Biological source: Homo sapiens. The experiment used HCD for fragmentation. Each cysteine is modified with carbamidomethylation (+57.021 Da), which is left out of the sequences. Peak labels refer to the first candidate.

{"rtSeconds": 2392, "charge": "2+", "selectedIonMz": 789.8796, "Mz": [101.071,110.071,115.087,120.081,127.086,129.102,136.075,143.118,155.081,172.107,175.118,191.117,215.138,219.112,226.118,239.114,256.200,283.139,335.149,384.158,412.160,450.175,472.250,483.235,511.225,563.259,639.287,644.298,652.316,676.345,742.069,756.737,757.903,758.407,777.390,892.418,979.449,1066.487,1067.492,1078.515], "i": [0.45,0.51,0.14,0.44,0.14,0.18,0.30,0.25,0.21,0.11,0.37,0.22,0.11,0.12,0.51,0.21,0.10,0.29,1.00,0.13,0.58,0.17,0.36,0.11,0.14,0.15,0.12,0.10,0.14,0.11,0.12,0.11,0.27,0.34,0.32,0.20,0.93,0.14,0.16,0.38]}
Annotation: 101.07 -> imm Q, 120.08 -> imm F, 127.09 -> internal GP-CO, 155.08 -> internal GP, 175.12 -> y1, 191.12 -> a2, 215.14 -> internal TL, 219.11 -> b2, 226.12 -> internal PQ, 283.14 -> internal GPQ, 335.15 -> y2, 450.18 -> y3, 483.24 -> b5-H2O, 563.26 -> y4, 652.32 -> y11^2, 676.35 -> y5, 777.39 -> y6, 892.42 -> y7, 979.45 -> y8, 1078.52 -> y9
Best match: AFGPQVSDTLLDCR
Conf.: 0.99
Elemental formula: C67H107N19O23S
Error: -3.9 ppm
Explained intensity: 60%
Source protein: Dynactin subunit 1 (DCTN1, Q14203)
Location: 818-831
Order taken from the database: A1-F2, P4-Q5